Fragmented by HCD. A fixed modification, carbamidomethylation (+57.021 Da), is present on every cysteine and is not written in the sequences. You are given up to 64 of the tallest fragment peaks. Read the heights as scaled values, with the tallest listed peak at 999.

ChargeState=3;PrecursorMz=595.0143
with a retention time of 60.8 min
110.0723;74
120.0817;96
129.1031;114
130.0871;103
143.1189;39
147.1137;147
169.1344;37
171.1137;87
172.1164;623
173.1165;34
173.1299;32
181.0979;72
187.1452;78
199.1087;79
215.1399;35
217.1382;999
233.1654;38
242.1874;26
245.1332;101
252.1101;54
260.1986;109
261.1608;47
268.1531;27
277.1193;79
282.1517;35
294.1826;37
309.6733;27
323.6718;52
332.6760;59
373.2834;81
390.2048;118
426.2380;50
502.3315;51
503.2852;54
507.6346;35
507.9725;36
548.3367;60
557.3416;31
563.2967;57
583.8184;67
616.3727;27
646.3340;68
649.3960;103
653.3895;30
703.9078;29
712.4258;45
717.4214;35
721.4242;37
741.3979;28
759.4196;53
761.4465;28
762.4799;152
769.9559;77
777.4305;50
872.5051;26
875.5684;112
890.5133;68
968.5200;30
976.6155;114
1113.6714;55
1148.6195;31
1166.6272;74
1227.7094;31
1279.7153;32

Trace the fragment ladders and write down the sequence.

Since the precursor at m/z 595.0143 has charge 3+, its neutral mass is 1782.021 Da.

y series, read from the C-terminus, beginning at water plus a proton (19.018):
y1 147.1137: +128.0959 = K
y2 260.1986: +113.0849 = L/I
y3 373.2834: +113.0848 = L/I
y4 502.3315: +129.0481 = E
y5 649.3960: +147.0645 = F
y6 762.4799: +113.0839 = L/I
y7 875.5684: +113.0885 = L/I
y8 976.6155: +101.0471 = T
y9 1113.6714: +137.0559 = H
y10 1227.7094: +114.0380 = N
Going from the last y ion to the whole peptide (MH+): 555.32 = an unresolved gap

Combined: <555.32>NHTLLFELLK. These steps give only the mass of each gap. L stands for leucine or isoleucine, which have the same mass.

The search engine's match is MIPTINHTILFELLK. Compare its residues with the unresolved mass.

- MIPTI: calculated 555.309, observed 555.32
Its calculated mass is 1782.011 Da, and the precursor gives 1782.021.

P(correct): 99%
Identified fragments: 147.11 -> y1 | 260.20 -> y2 | 373.28 -> y3 | 187.15 -> y3++ | 502.33 -> y4 | 649.40 -> y5 | 762.48 -> y6 | 875.57 -> y7 | 976.62 -> y8 | 1113.67 -> y9 | 557.34 -> y9++ | 1227.71 -> y10 | 721.42 -> y12++ | 769.96 -> y13++ | 245.13 -> b2 | 129.10 -> y1-H2O | 130.09 -> y1-NH3 | 242.19 -> y2-H2O | 548.34 -> y9-H2O++ | 712.43 -> y12-H2O++ | 761.45 -> y13-NH3++ | 217.14 -> a2 | 171.11 -> int. PT-CO | 181.10 -> int. PT-H2O | 199.11 -> int. PT | 215.14 -> int. TI | 233.17 -> int. LF-CO | 252.11 -> int. NH | 261.16 -> int. LF | 277.12 -> int. FE | 390.20 -> int. LFE | 426.24 -> int. PTIN | 563.30 -> int. PTINH | 110.07 -> imm. H | 120.08 -> imm. F